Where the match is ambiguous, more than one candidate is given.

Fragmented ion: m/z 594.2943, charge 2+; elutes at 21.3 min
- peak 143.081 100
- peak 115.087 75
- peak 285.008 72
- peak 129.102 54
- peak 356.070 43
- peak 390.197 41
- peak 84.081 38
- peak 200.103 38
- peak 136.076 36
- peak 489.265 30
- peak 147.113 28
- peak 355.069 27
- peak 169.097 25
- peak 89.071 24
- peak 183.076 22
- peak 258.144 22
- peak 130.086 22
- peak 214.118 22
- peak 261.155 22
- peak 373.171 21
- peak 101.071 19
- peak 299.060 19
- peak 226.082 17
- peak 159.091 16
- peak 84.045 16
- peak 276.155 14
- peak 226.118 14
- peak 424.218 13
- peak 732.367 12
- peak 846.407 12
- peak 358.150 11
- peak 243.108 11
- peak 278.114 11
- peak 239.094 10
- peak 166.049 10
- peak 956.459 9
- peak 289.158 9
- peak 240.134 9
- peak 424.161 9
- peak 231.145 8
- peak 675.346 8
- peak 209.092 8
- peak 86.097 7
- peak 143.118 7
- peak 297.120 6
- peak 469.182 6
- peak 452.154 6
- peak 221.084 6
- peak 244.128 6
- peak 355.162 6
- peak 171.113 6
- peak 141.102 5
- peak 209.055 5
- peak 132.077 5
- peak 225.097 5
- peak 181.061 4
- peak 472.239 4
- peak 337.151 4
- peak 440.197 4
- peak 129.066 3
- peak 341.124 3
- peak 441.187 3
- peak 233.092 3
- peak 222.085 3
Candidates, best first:
#1 AAAQNGWVNEK, probability 0.99
Molecular formula: C51H78N16O17
Calculated mass: 1186.5731 Da
Precursor error: +0.8 ppm
Matched intensity: 51%
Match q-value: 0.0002
Source protein: Delta-aminolevulinic acid dehydratase (BG04_1673, A0A0B6A772)
Residues: 283-293
Organism: Priestia megaterium
Neutral mass: 1186.574 Da
Order not shown by the fragments: none
Assigned peaks:
- peak 143.081 100 b2+
- peak 115.087 75 a2+
- peak 285.008 72 none
- peak 129.102 54 y1-H2O+
- peak 356.070 43 none
- peak 390.197 41 y3+
- peak 84.081 38 Imm-K-NH3
- peak 200.103 38 none
- peak 136.076 36 none
- peak 489.265 30 y4+
- peak 147.113 28 y1+
- peak 355.069 27 none
- peak 169.097 25 none
- peak 89.071 24 none
- peak 183.076 22 none
- peak 258.144 22 y2-H2O+
- peak 130.086 22 y1-NH3+
- peak 214.118 22 b3+
- peak 261.155 22 none
- peak 373.171 21 y3-NH3+
- peak 101.071 19 Imm-Q
- peak 299.060 19 none
- peak 226.082 17 none
- peak 159.091 16 Imm-W
- peak 84.045 16 Imm-E-H2O
- peak 276.155 14 y2+
- peak 226.118 14 none
- peak 424.218 13 none
- peak 732.367 12 y6+
- peak 846.407 12 y7+
- peak 358.150 11 int. NGW
- peak 243.108 11 none
- peak 278.114 11 none
- peak 239.094 10 none
- peak 166.049 10 none
- peak 956.459 9 y8-H2O+
- peak 289.158 9 none
- peak 240.134 9 none
- peak 424.161 9 none
- peak 231.145 8 none
- peak 675.346 8 y5+
- peak 209.092 8 none
- peak 86.097 7 none
- peak 143.118 7 none
- peak 297.120 6 none
- peak 469.182 6 none
- peak 452.154 6 none
- peak 221.084 6 none
- peak 244.128 6 none
- peak 355.162 6 none
- peak 171.113 6 none
- peak 141.102 5 none
- peak 209.055 5 none
- peak 132.077 5 none
- peak 225.097 5 none
- peak 181.061 4 none
- peak 472.239 4 y4-NH3+
- peak 337.151 4 none
- peak 440.197 4 none
- peak 129.066 3 none
- peak 341.124 3 none
- peak 441.187 3 none
- peak 233.092 3 none
- peak 222.085 3 none

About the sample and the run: The biological source of the sample is Priestia megaterium NBRC 15308 = ATCC 14581. The sample: strain: NBRC 15308 (ATCC 14581). The proteins underwent trypsin digestion. These spectra were measured on Q Exactive.